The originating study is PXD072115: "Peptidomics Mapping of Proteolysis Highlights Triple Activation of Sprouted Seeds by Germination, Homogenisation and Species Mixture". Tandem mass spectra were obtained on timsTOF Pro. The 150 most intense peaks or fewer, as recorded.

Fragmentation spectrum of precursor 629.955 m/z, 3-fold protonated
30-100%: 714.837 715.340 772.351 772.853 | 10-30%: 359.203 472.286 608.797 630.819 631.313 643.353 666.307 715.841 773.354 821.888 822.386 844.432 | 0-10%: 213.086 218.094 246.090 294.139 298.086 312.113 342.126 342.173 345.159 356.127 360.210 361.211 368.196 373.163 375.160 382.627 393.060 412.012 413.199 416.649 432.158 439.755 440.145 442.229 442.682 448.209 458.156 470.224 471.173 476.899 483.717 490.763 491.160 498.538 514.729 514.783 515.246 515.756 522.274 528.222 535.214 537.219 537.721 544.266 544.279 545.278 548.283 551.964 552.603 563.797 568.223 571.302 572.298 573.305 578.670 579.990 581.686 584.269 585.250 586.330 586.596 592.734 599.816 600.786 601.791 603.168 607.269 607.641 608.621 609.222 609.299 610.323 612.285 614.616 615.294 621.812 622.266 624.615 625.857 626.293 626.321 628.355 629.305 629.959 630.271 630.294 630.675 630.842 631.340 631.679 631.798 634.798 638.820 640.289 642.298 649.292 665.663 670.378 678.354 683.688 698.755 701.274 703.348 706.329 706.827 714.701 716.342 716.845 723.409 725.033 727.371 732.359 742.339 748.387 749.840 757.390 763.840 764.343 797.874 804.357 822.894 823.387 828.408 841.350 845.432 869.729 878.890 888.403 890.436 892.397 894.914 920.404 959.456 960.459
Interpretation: NMVDPDEKDSNGNLPSR
Confidence: 99%
Modifications: none; Calculated monoisotopic mass: 1886.8429 Da; Matched intensity: 58%; Observed mass: 1886.843 Da; Stretches of unproven order: N1-M2, P15-R17
Fragment annotation: 359.20 -> y3 +PSR, 472.29 -> y4 +L, 586.33 -> y5 +N, 643.35 -> y6 +G, 757.39 -> y7 +N, 844.43 -> y8 +S, 959.46 -> y9 +D, 544.28 -> y10 2+ +K, 608.80 -> y11 2+ +E, 666.31 -> y12 2+ +D, 714.84 -> y13 2+ +P, 772.35 -> y14 2+ +D, 821.89 -> y15 2+ +V, 246.09 -> b2 +NM, 345.16 -> b3 +V, 342.17 -> y3-NH3, 626.32 -> y6-NH3, 706.33 -> y13-NH3 2+, 763.84 -> y14-NH3 2+, 878.89 -> y16-NH3 2+, 218.09 -> a2, 213.09 -> internal-DP, 342.13 -> internal-PDE, 470.22 -> internal-PDEK, 585.25 -> internal-PDEKD, 609.30 -> y11 2+ isotope, 706.83 -> y13-NH3 2+ isotope, 715.34 -> y13 2+ isotope, 715.84 -> y13 2+ 2nd isotope, 716.34 -> y13 2+ 3rd isotope, 764.34 -> y14-NH3 2+ isotope, 772.85 -> y14 2+ isotope, 773.35 -> y14 2+ 2nd isotope, 822.39 -> y15 2+ isotope, 822.89 -> y15 2+ 2nd isotope, 845.43 -> y8 isotope, 960.46 -> y9 isotope